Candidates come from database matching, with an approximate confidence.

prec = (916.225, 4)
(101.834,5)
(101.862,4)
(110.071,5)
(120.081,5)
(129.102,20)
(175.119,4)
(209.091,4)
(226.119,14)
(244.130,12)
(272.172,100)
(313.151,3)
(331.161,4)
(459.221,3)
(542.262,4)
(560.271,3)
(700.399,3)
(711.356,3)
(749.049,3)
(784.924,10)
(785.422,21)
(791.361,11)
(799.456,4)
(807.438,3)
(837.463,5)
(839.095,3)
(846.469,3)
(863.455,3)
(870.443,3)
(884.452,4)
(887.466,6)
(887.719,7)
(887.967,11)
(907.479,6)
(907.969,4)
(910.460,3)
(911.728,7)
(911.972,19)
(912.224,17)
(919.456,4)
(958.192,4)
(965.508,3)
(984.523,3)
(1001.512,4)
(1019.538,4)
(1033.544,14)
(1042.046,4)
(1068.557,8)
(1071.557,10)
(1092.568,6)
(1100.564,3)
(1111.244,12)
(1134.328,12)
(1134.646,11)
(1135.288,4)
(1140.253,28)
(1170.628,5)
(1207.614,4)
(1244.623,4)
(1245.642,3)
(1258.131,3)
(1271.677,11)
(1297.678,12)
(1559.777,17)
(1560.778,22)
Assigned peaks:
y7 791.361
y8 +K 919.456
y19++ 1042.046
y27+++ 1019.538
y28+++ +F 1068.557
y30+++ +GA 1111.244
y31+++ +S 1140.253
y32++++ +K 887.466
b2 +DK 244.130
b3 +S 331.161
b5 +GA 459.221
b20+++ 711.356
b21+++ +L 749.049
y1-H2O 129.102
y19-NH3++ 1033.544
b2-H2O 226.119
b3-H2O 313.151
p-H2O++++ 911.728
p-NH3++++ 911.972
immonium H 110.071
immonium F 120.081
y32++++ 13C 887.719
y32++++ 13C2 887.967
p-NH3++++ 13C 912.224
Shortlist:
1. DKSGAFYQNDRAIITSAVGHLLEQKKPMTEEGK, probability 0.90
Elemental formula: C159H257N45O52S
Theoretical neutral mass: 3660.8570 Da
Explained intensity: 39%
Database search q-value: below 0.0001
Protein: DNA topoisomerase (Amuc_0898, B2UQJ6)
Protein's organism: Akkermansia muciniphila
Neutral mass: 3660.871 Da
Stretches of unproven order: G4-A5, Y7-I14, T15-H20, L22-K25, P27-K33
Probably co-isolated: FDPTVTVSFHLTVDPR, charge 2, m/z 915.97; its peaks: y1 175.119, y2 272.172, b5 560.271, y6 700.399, y7 837.463, y8 984.523, y9 1071.557, y10 1170.628, y11 1271.677, b14 1559.777

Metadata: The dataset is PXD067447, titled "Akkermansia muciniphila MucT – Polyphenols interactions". Organism(s): Akkermansia muciniphila ATCC BAA-835. Recorded for this sample: strain: MucT (ATCC BAA-835); material: cells; medium: basal medium; treatment: vehicle control; time: 21 h. Digestion was done with trypsin. Instrument = Orbitrap Exploris 480; fragmentation = HCD.